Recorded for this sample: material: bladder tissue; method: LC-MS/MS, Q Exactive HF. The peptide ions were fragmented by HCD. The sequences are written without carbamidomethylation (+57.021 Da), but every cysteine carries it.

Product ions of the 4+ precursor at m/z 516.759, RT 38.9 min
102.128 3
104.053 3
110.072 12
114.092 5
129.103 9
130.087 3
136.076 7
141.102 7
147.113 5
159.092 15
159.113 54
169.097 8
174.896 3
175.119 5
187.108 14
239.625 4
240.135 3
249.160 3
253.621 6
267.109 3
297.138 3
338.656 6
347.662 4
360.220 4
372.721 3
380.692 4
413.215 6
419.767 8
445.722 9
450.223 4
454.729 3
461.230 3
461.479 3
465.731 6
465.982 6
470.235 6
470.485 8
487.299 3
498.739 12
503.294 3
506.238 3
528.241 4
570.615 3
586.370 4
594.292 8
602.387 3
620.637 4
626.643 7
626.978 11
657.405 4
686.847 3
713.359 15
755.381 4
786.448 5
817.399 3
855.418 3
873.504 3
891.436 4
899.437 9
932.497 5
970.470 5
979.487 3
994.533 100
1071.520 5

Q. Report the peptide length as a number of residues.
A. Peptide length = 19 residues.

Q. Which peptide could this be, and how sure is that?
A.
- SVPAAEHSTITAWGKDHEK | almost certain, 99%

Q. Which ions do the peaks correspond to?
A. 147.113 (y1); 413.215 (y3); 528.241 (y4); 713.359 (y6); 899.437 (y7); 450.223 (y7^2); 970.470 (y8); 1071.520 (y9); 686.847 (y12^2); 755.381 (y13^2); 855.418 (y15^2); 570.615 (y15^3); 594.292 (y16^3); 626.643 (y17^3); 470.235 (y17^4); 187.108 (b2); 129.103 (y1-H2O); 130.087 (y1-NH3); 169.097 (b2-H2O); 817.399 (b16-H2O^2); 159.113 (a2); 240.135 (internal PAA); 506.238 (internal PAAEH); 110.072 (immonium H); 159.092 (immonium W); 470.485 (y17^4 iso1); 626.978 (y17^3 iso1)